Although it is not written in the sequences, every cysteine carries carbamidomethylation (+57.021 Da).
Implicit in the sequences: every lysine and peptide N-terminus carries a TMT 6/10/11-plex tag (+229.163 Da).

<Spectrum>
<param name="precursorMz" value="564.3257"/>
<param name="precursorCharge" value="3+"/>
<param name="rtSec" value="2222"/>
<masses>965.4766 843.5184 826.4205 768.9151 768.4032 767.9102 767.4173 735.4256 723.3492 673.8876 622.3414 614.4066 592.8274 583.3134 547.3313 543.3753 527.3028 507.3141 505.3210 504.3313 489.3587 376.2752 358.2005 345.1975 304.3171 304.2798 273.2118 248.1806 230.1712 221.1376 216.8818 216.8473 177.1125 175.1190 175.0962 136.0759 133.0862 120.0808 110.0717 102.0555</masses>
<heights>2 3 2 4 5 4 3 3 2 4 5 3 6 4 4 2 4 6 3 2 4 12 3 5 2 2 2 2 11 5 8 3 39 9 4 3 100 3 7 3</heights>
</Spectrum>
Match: DVRDQLIDMK [0.99]
Mods: only the fixed ones; Molecular formula: C67[13C]8H129N17[15N]2O22S; Mass error: +3.7 ppm; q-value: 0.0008; Source protein: Fibrinogen alpha chain (Fga, P06399); Location: 159-168; Stretches of unproven order: V2-D4, Q5-L6
Fragment matches:
376.2752,y1
507.3141,y2
622.3414,y3
735.4256,y4
673.8876,y9²⁺
345.1975,b1
358.2005,b4²⁺
592.8274,b8²⁺
826.4205,b5-NH3
230.1712,intact tag

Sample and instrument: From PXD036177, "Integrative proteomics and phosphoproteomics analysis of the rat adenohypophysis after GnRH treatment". Biological source: Rattus norvegicus. Recorded for this sample: material: adenohypophysis; multiplexed conditions: negative control and GnRH (gonadorelin) treated. Protein cleavage by trypsin. Measured on Q Exactive HF (HCD).